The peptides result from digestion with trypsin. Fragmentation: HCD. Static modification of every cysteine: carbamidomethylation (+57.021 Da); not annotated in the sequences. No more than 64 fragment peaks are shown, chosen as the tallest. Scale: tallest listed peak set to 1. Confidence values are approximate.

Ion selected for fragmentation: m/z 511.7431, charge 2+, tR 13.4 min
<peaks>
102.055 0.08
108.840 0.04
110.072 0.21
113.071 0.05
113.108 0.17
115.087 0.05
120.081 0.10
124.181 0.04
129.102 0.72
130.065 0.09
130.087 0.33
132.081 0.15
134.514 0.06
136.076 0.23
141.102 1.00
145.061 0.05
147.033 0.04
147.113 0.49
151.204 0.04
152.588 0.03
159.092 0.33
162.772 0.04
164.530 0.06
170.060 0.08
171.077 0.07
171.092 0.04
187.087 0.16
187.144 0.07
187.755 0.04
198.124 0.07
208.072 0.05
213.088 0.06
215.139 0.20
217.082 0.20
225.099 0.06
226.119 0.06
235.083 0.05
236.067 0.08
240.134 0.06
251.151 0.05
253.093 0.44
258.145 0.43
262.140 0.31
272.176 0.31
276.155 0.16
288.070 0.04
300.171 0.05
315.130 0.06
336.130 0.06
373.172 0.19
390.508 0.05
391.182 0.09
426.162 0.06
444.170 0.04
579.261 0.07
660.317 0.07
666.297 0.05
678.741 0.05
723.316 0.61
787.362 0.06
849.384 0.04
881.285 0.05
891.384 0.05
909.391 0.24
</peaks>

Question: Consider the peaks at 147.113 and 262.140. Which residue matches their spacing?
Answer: Observed 115.027, residue mass 115.027, matched to aspartate (D).

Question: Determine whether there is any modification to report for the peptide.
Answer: Nope.

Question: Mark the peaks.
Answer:
  147.11 y1 +K
  262.14 y2 +D
  391.18 y3 +E
  579.26 y5 +ST
  666.30 y6 +S
  723.32 y7 +G
  909.39 y8 +W
  300.17 b2 +IW
  129.10 y1-H2O
  130.09 y1-NH3
  373.17 y3-H2O
  891.38 y8-H2O
  272.18 a2
  102.06 imm E
  159.09 imm W

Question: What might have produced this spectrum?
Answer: IWGSSTEDK
Probability: 0.99
Alternatives: none found

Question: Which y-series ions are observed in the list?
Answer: y1, y2, y3, y5, y6, y7 and y8.

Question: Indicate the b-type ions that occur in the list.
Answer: b2.

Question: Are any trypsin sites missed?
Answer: It has none.

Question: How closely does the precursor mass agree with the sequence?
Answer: From the calculated m/z, 511.7431, an error of 0.0 ppm follows.